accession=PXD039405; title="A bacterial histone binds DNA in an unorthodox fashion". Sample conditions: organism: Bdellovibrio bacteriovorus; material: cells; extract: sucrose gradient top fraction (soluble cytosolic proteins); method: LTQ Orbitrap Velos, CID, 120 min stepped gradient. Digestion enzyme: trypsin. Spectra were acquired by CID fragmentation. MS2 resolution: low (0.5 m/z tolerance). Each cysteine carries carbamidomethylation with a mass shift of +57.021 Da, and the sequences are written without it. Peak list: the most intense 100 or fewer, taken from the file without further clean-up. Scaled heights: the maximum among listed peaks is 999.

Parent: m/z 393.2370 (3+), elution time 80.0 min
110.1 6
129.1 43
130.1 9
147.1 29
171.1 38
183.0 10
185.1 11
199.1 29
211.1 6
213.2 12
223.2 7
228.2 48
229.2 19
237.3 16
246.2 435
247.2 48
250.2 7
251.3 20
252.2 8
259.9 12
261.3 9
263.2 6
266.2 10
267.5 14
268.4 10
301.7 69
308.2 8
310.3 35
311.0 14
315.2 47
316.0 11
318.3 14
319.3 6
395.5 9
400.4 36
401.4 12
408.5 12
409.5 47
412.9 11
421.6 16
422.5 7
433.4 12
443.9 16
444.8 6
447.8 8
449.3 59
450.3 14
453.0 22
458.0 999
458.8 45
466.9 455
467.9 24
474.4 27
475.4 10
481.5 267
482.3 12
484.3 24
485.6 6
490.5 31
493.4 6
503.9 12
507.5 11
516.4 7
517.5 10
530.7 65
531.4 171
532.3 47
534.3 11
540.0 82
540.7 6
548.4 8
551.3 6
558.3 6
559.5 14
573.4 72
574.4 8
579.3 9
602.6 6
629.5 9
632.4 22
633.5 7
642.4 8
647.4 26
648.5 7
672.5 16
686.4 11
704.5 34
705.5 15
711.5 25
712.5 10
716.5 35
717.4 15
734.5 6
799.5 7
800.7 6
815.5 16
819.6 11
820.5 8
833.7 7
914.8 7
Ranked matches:
- VVHLPTGIDVK, moderate
- VVHIPTGIDVK, very low
These differ only by I and L, which have the same mass.
Fragment ions, taking the likeliest candidate: 147.1 -> y1, 246.2 -> y2, 474.4 -> y4, 531.4 -> y5, 632.4 -> y6, 490.5 -> y9 2+, 540.0 -> y10 2+, 199.1 -> b2, 449.3 -> b4, 647.4 -> b6, 704.5 -> b7, 466.9 -> b9 2+, 129.1 -> y1-H2O, 228.2 -> y2-H2O, 711.5 -> y7-H2O, 481.5 -> y9-H2O 2+, 315.2 -> b6-H2O 2+, 400.4 -> b8-H2O 2+, 458.0 -> b9-H2O 2+, 171.1 -> a2, 450.3 -> b4 iso1, 475.4 -> y4 iso1, 532.3 -> y5 iso1, 633.5 -> y6 iso1, 648.5 -> b6 iso1, 705.5 -> b7 iso1, 712.5 -> y7-H2O iso1